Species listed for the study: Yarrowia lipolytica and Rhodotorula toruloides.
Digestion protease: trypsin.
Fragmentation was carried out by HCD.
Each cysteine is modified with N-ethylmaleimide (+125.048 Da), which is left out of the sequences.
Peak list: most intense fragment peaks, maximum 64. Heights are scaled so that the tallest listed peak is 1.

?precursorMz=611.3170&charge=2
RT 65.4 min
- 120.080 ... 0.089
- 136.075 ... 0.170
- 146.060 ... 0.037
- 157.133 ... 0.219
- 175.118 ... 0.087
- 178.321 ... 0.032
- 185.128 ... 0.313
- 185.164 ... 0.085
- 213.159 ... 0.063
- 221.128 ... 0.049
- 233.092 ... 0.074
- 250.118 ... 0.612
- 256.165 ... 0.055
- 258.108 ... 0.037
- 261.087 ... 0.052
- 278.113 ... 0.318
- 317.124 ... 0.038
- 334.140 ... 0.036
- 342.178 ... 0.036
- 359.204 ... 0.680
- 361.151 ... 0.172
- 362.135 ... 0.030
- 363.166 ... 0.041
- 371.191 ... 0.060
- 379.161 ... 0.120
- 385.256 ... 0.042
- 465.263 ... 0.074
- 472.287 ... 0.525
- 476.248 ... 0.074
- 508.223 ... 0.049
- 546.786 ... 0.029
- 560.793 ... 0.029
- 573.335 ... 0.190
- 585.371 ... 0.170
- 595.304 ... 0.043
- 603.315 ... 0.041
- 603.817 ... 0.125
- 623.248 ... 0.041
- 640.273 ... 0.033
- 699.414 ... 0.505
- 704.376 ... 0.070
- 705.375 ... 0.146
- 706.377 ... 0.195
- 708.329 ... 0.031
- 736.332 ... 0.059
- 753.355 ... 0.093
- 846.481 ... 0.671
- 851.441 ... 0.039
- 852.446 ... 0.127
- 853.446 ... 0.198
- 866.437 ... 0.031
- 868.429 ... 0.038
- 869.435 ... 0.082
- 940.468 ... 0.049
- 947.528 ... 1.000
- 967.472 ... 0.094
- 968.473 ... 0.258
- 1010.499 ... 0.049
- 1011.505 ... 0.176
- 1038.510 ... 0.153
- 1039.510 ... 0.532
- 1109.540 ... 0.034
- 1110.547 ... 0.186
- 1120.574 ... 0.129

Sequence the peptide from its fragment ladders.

A precursor at m/z 611.3170 with charge 2+ means a neutral mass of 1220.619 Da.

In the y series, reading runs from the C-terminus and begins at water plus a proton (19.018):
y1 175.118: +156.100 = R
y3 385.256: +210.138 = a gap that fits L/I + P (order open)
y4 472.287: +87.031 = S
y5 573.335: +101.048 = T
y6 704.376: +131.041 = M
y7 851.441: +147.065 = F
Remainder from the last y ion to MH+: 370.19 = a stretch that the mass alone does not identify

For the b series, read from the N-terminus and start from a proton (1.007):
b2 185.128: +184.121 = a gap that fits A + L/I (order open)
b3 256.165: +71.037 = A
b4 371.191: +115.026 = D

Result: [gap 184.121]ADFMTS[gap 210.138]R, incomplete where a mass is shown.

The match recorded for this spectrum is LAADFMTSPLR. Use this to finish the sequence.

The gap of 184.121 is LA, calculated 184.121.
The gap of 210.138 is PL, calculated 210.137.
The whole peptide comes to 1220.622 Da, against 1220.619 measured.

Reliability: 99%
Annotated peaks: 175.118: y1 +R, 385.256: y3 +PL, 472.287: y4 +S, 573.335: y5 +T, 704.376: y6 +M, 851.441: y7 +F, 185.128: b2 +LA, 256.165: b3 +A, 371.191: b4 +D, 157.133: a2, 120.080: F immonium